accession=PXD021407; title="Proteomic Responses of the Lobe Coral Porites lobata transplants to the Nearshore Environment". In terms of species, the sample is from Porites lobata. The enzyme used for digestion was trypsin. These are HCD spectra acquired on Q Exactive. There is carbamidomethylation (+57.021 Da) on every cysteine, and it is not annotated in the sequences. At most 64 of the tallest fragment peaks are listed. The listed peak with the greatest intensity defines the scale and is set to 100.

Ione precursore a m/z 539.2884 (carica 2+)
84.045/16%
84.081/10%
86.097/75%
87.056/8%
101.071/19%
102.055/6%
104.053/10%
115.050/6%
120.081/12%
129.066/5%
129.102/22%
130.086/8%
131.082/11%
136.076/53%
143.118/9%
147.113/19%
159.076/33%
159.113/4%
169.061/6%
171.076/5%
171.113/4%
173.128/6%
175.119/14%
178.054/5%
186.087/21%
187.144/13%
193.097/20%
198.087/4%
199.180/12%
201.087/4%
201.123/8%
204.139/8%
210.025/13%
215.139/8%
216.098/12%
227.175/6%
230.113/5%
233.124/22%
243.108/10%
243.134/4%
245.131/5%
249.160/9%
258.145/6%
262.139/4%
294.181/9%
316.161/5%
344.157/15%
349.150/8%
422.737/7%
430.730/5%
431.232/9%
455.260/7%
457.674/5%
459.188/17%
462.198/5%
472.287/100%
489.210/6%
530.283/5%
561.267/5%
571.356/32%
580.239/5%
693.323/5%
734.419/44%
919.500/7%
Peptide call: TGGQYVPLSR [99%]
Elemental formula: C47H76N14O15
Calculated monoisotopic mass: 1076.5615 Da
Precursor mass error: +0.7 ppm
Share of listed intensity explained: 62%
Backbone bonds with an ion: 6 of 9
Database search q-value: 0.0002
Protein: VWFA domain-containing protein (PLOB_00005118, A0ABN8QHI9)
Residues: 220-229
Protein's organism: Porites lobata
Order not fixed by the main ion series: T1-G2, P7-S9
Ions assigned: y4 = 472.287, imm. L/I = 86.097, imm. Y = 136.076, y6 = 734.419, b2 = 159.076, y5 = 571.356, int. GQ = 186.087, imm. Q = 101.071, imm. Q-NH3 = 84.045, b4 = 344.157, y1 = 175.119, b3 = 216.098, a2 = 131.082, int. GGQ = 243.108, int. GQY = 349.150, int. GG-CO = 87.056, int. LS = 201.123, y7-H2O(2+) = 422.737, y4-NH3 = 455.260, y8 = 919.500, int. GG = 115.050, int. LS-CO = 173.128, b5-H2O = 489.210, parent-H2O(2+) = 530.283, a4 = 316.161, b3-H2O = 198.087